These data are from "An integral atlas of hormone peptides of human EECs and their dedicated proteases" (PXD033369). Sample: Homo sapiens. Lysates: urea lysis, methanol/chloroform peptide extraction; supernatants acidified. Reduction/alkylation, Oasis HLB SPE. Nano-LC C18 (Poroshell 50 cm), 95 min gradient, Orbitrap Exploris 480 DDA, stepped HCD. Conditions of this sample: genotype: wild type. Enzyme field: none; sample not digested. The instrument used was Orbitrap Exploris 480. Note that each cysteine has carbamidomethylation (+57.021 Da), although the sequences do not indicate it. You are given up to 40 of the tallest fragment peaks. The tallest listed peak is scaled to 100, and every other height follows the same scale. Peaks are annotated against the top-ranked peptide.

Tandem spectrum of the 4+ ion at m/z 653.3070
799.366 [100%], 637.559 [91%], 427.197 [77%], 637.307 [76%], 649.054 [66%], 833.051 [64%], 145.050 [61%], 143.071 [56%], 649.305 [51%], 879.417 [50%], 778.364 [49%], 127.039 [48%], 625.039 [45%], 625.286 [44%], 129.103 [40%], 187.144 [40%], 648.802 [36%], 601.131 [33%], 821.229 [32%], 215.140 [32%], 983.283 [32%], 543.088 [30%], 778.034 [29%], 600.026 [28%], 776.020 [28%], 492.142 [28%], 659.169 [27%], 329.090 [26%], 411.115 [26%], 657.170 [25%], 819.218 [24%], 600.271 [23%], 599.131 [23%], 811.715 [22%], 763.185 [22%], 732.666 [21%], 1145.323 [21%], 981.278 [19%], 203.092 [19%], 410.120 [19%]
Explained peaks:
427.197: y7²⁺
732.666: y18³⁺
799.366: y20³⁺
833.051: y21³⁺
625.039: y21⁴⁺
215.140: b2
879.417: b15²⁺
129.103: y1-H2O
187.144: a2
637.307: p-CH4SO⁴⁺
648.802: p-H2O⁴⁺
649.054: p-NH3⁴⁺
625.286: y21⁴⁺ M+1
637.559: p-CH4SO⁴⁺ M+1
649.305: p-NH3⁴⁺ M+1
Candidate peptides:
1. LTAEKRLEGQEEEEDNRDSSM[Oxidation]K (0.60)
Measured neutral mass: 2609.199 Da